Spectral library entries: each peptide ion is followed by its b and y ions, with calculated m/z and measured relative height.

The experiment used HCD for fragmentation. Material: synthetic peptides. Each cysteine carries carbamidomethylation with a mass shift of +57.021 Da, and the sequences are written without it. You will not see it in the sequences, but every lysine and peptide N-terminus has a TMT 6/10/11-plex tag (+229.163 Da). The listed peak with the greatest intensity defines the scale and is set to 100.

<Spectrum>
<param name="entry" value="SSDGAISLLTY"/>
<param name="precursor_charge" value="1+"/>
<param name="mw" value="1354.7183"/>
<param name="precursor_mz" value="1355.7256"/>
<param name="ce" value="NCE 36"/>
<mz_array>283.129 317.202 404.234 519.261 576.283 647.320 760.404 847.436 960.520 1073.604 1174.652</mz_array>
<intensity_array>2 10 7 65 39 100 51 65 21 9 2</intensity_array>
<annotation>"y2" "b1" "b2" "b3" "b4" "b5" "b6" "b7" "b8" "b9" "b10"</annotation>
</Spectrum>

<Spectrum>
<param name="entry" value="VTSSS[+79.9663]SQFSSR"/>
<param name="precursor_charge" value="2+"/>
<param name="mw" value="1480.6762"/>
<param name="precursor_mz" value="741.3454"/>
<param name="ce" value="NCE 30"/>
<mz_array>175.119 262.151 329.239 349.183 430.286 496.251 517.318 604.350 624.310 711.342 986.439 1133.508 1153.452</mz_array>
<intensity_array>56 17 93 23 33 25 17 11 13 100 13 9 15</intensity_array>
<annotation>"y1" "y2" "b1" "y3" "b2" "y4" "b3" "b4" "y5" "y6" "b7" "b8" "y10"</annotation>
</Spectrum>

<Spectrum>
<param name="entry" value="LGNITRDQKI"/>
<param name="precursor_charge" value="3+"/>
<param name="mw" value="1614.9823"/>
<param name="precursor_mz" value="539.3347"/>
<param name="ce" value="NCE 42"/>
<mz_array>132.102 343.254 400.276 442.779 444.777 489.360 495.301 500.293 514.319 551.843 564.322 608.864 617.418 627.403 637.375 728.450 732.445 999.578 1127.637</mz_array>
<intensity_array>3 24 19 9 3 28 4 26 100 5 4 2 29 33 30 10 33 2 3</intensity_array>
<annotation>"y1" "b1" "b2" "b6^2" "y5^2" "y2" "y6^2" "b7^2" "b3" "y7^2" "b8^2" "y8^2" "y3" "b4" "y9^2" "b5" "y4" "b7" "b8"</annotation>
</Spectrum>

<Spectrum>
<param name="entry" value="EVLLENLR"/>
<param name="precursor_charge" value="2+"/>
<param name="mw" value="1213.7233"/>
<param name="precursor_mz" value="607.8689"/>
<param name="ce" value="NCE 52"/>
<mz_array>175.119 288.203 359.213 402.246 458.281 531.289 571.365 644.373 684.449 757.457 813.492 856.525</mz_array>
<intensity_array>73 14 90 14 100 4 80 3 16 2 5 4</intensity_array>
<annotation>"y1" "y2" "b1" "y3" "b2" "y4" "b3" "y5" "b4" "y6" "b5" "y7"</annotation>
</Spectrum>

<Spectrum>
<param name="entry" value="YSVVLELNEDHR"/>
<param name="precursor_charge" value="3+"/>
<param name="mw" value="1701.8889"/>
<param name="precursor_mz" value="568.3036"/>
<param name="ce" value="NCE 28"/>
<mz_array>156.593 175.119 214.106 278.627 312.178 335.649 392.191 393.234 427.205 456.712 480.266 513.254 556.247 562.788 579.334 670.290 678.402 764.896 783.374 791.486 912.417 920.529 1025.501 1033.613</mz_array>
<intensity_array>3 11 1 1 46 11 26 1 12 11 9 19 20 3 69 56 100 2 32 32 21 32 9 3</intensity_array>
<annotation>"y2^2" "y1" "y3^2" "y4^2" "y2" "y5^2" "y6^2" "b1" "y3" "y7^2" "b2" "y8^2" "y4" "y9^2" "b3" "y5" "b4" "b11^2" "y6" "b5" "y7" "b6" "y8" "b7"</annotation>
</Spectrum>

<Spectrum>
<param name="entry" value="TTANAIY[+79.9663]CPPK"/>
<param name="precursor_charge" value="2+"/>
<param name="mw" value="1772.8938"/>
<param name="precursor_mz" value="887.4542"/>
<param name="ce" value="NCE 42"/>
<mz_array>331.218 376.276 432.266 473.328 503.303 570.381 617.346 688.383 730.412 801.467 973.442 1044.496</mz_array>
<intensity_array>35 87 35 59 28 100 71 73 21 34 7 9</intensity_array>
<annotation>"b1" "y1" "b2" "y2" "b3" "y3" "b4" "b5" "y4" "b6" "y5" "b7"</annotation>
</Spectrum>

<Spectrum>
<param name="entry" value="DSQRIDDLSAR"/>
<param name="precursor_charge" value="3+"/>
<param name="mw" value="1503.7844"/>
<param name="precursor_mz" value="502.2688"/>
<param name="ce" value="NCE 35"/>
<mz_array>175.119 246.156 333.188 345.197 358.698 415.240 432.229 446.272 472.754 473.259 530.267 560.288 561.299 580.805 586.809 630.325 665.844 676.326 789.410</mz_array>
<intensity_array>71 3 10 42 25 3 14 60 52 23 100 14 38 49 16 36 16 38 23</intensity_array>
<annotation>"y1" "y2" "y3" "b1" "b4^2" "b5^2" "b2" "y4" "b6^2" "y8^2" "b7^2" "b3" "y5" "y10^2" "b8^2" "b9^2" "b10^2" "y6" "y7"</annotation>
</Spectrum>

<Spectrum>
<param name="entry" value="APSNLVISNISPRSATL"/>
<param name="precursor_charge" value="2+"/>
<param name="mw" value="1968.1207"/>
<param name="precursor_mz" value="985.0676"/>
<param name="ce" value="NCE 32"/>
<mz_array>233.150 301.207 398.260 485.292 599.335 644.373 712.419 731.405 789.962 811.488 833.478 834.968 844.489 868.996 919.520 924.572 958.532 1011.604 1045.564 1125.646 1158.648 1238.731 1257.716 1325.763 1370.800 1484.843 1571.875 1668.928</mz_array>
<intensity_array>1 100 2 4 10 13 16 13 9 20 4 16 5 4 8 12 6 3 17 5 18 6 10 7 4 1 2 27</intensity_array>
<annotation>"y2" "b1" "b2" "b3" "b4" "y6" "b5" "y7" "b13^2" "b6" "b14^2" "y16^2" "y8" "b15^2" "b16^2" "b7" "y9" "b8" "y10" "b9" "y11" "b10" "y12" "b11" "y13" "y14" "y15" "y16"</annotation>
</Spectrum>

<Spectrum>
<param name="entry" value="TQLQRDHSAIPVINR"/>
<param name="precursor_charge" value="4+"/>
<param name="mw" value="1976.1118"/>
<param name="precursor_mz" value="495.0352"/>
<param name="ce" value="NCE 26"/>
<mz_array>175.119 289.162 299.687 356.229 370.207 399.218 402.246 422.897 460.591 486.277 492.942 501.314 554.807 598.367 633.841 690.383 711.451</mz_array>
<intensity_array>2 2 86 3 6 36 24 51 12 4 1 15 11 100 90 44 2</intensity_array>
<annotation>"y1" "y2" "y5^2" "y6^2" "b7^3" "b8^3" "y3" "b9^3" "b10^3" "b6^2" "b11^3" "y4" "b7^2" "y5" "b9^2" "b10^2" "y6"</annotation>
</Spectrum>

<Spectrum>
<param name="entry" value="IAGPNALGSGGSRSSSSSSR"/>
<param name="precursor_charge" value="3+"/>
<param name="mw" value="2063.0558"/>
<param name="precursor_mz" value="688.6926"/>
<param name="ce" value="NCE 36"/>
<mz_array>175.119 262.151 343.254 349.183 414.291 436.215 470.726 471.313 499.237 523.247 527.747 571.263 599.774 610.279 656.316 682.409 684.383 691.835 697.311 727.899 748.856 753.446 771.415 797.382 814.931 825.893 853.412 858.447 861.412 866.530 901.963 923.551 940.444 945.479 1010.583 1198.541</mz_array>
<intensity_array>31 4 40 2 25 4 1 27 2 5 4 2 5 7 6 29 7 5 16 1 1 49 2 18 3 42 5 7 100 9 9 4 3 29 3 2</intensity_array>
<annotation>"y1" "y2" "b1" "y3" "b2" "y4" "y9^2" "b3" "y10^2" "y5" "y11^2" "y12^2" "y13^2" "y6" "y14^2" "b5" "b13^2" "y15^2" "y7" "b14^2" "y16^2" "b6" "b15^2" "y17^2" "b16^2" "y18^2" "y8" "b17^2" "y19^2" "b7" "b18^2" "b8" "y9" "b19^2" "b9" "y13"</annotation>
</Spectrum>